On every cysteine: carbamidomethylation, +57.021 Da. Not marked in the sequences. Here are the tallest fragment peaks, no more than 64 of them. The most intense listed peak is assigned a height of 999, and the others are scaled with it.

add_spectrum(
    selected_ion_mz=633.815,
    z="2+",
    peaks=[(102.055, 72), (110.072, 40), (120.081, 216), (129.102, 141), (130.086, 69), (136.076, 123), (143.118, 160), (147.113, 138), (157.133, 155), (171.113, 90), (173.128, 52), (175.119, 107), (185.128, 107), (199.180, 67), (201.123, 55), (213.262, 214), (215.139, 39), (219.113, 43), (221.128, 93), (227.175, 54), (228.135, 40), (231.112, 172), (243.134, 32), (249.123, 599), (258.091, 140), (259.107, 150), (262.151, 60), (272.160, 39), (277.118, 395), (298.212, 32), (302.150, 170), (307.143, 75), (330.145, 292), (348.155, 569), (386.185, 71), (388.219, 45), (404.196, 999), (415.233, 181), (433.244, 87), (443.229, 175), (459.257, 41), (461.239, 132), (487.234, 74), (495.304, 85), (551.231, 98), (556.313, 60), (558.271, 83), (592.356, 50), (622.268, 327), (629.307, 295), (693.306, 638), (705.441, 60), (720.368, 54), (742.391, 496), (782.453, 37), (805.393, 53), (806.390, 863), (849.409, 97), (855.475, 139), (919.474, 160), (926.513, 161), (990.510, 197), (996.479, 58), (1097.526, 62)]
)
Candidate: EFAILAAM[Oxidation]PCK (confidence 99%)
Modified residues: oxidation on M8; Calculated mass: 1265.6148 Da; Residues whose order the peaks leave open: E1-F2
Peak assignments: 147.113 is y1, 307.143 is y2, 404.196 is y3, 551.231 is y4, 622.268 is y5, 693.306 is y6, 806.390 is y7, 919.474 is y8, 990.510 is y9, 277.118 is b2, 348.155 is b3, 461.239 is b4, 129.102 is y1-18, 130.086 is y1-17, 386.185 is y3-18, 487.234 is y4-64, 558.271 is y5-64, 629.307 is y6-64, 742.391 is y7-64, 855.475 is y8-64, 926.513 is y9-64, 259.107 is b2-18, 330.145 is b3-18, 443.229 is b4-18, 556.313 is b5-18, 102.055 is a1, 249.123 is a2, 433.244 is a4, 157.133 is int AI-28, 185.128 is int AI, 199.180 is int IL-28, 219.113 is int FA, 227.175 is int IL, 258.091 is int PC, 298.212 is int AIL, 120.081 is immonium F

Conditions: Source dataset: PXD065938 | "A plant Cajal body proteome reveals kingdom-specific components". The sample was prepared from Nicotiana benthamiana. Conditions of this sample: material: leaf; extract: streptavidin-enriched biotinylated proteins; treatment: biotin labelling; method: Q Exactive HF, top7; pooled peak list. The peptides come from proteins digested with trypsin. Fragment peaks have been charge-reduced to 1+ wherever their charge could be determined.